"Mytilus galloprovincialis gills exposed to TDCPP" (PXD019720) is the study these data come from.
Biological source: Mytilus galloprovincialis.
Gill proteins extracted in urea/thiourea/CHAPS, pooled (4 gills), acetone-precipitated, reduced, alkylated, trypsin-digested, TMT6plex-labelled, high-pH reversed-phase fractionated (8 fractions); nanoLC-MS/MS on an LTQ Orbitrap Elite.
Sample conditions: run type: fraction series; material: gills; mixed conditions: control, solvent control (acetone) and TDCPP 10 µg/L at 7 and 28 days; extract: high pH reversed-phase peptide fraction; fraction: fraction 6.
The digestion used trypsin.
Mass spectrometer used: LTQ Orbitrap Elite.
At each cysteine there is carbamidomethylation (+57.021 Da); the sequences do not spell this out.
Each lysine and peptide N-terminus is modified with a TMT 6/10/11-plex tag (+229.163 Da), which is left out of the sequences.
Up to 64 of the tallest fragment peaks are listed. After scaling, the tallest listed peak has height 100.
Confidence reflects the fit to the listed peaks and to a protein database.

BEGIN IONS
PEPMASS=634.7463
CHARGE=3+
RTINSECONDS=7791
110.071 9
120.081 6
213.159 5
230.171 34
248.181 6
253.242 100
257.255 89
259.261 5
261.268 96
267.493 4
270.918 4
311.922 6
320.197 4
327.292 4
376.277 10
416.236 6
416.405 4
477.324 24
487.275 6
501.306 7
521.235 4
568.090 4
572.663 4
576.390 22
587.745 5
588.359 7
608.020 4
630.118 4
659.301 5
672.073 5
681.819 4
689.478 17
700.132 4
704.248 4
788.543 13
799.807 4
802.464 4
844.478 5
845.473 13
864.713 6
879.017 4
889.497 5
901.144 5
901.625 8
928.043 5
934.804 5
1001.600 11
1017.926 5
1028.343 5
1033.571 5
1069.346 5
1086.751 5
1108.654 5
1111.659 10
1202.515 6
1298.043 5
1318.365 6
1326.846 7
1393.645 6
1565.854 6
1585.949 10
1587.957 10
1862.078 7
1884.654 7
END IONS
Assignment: LEKGDIVLVTK
Match confidence: very strong
Modifications: only the fixed ones; Calculated mass: 1901.2170 Da; Error: +0.0 ppm; Matched intensity: 21%; Backbone bonds with an ion: 6 of 10; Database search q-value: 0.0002; From protein: Proto-oncogene C-crk (MGAL_10B014423, A0A8B6EKI7); Location: 218-228; Precursor neutral mass: 1901.217 Da; Stretches of unproven order: L1-D5
Fragment matches:
m/z 230.171: whole tag
m/z 477.324: y2
m/z 576.390: y3
m/z 689.478: y4
m/z 788.543: y5
m/z 1001.600: b5
m/z 376.277: y1
m/z 901.625: y6
m/z 1326.846: b8
m/z 501.306: b5²⁺